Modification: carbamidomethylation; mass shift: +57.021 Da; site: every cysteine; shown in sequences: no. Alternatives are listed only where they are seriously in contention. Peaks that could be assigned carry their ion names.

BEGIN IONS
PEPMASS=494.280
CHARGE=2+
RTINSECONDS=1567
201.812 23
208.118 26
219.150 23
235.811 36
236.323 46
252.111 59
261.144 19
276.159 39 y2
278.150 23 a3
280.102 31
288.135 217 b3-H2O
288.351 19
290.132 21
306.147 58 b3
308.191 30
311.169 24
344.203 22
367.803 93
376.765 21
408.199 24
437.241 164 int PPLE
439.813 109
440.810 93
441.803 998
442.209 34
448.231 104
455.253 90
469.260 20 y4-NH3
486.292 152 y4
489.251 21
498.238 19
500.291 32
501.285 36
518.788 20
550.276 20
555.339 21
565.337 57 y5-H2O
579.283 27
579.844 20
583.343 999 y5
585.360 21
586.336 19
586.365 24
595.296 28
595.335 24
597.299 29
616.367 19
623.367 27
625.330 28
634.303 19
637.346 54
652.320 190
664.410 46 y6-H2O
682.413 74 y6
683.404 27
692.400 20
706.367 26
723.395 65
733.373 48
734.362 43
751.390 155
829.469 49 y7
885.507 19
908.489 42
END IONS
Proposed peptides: {"ASFVPPLEK": "99%"}
Formula: C47H74N10O13; Monoisotopic mass: 986.5437 Da; Share of listed intensity explained: 38%; Backbone bonds with an ion: 5 of 8; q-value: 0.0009; Measured neutral mass: 986.545 Da; Order not fixed by the main ion series: A1-S2, P6-L7, E8-K9
Likely interfering peptide: HNPVFGVMS [z=2] - b2 at 252.11; b4 at 448.23; b5 at 595.30; b6 at 652.32; b7 at 751.39

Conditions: Taxon: Ovis aries. Proteolysis: trypsin. Recorded on timsTOF Pro.